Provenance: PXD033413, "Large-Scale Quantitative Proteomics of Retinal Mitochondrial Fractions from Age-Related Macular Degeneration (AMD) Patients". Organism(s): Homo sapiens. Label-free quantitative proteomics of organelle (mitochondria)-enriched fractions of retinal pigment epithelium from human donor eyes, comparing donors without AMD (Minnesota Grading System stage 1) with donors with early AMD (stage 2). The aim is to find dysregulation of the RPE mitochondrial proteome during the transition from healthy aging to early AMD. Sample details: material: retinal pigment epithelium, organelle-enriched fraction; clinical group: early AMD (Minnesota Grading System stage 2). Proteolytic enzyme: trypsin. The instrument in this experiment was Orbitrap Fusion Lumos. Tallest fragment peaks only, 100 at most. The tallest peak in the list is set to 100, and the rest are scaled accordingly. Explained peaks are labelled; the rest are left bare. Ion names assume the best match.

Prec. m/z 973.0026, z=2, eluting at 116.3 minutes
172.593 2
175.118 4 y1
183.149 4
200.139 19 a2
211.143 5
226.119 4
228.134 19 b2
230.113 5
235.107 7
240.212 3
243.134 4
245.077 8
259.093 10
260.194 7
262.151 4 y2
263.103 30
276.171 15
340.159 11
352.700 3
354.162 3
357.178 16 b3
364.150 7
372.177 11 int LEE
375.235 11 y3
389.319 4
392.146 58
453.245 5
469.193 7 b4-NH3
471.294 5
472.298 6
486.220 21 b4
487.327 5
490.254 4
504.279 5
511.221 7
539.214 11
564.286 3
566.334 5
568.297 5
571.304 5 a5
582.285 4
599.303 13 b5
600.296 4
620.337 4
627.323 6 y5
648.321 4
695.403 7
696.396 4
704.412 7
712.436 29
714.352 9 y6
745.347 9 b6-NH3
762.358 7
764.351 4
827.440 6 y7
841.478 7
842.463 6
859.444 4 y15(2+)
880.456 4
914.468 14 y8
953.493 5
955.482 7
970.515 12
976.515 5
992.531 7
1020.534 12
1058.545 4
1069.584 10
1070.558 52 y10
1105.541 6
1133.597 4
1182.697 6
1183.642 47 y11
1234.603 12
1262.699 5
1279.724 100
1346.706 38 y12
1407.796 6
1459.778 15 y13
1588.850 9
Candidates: {"NLEELYLVGSLSHDISR": "99%"}
Mods: none
Monoisotopic mass: 1943.9953 Da
Bond coverage: 13 of 16
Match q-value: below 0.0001
From protein: Volume-regulated anion channel subunit LRRC8C (LRRC8C, Q8TDW0)
Taxon: Homo sapiens
Measured neutral mass: 1943.991 Da
Residues whose order the peaks leave open: N1-L2, V8-G9, H13-D14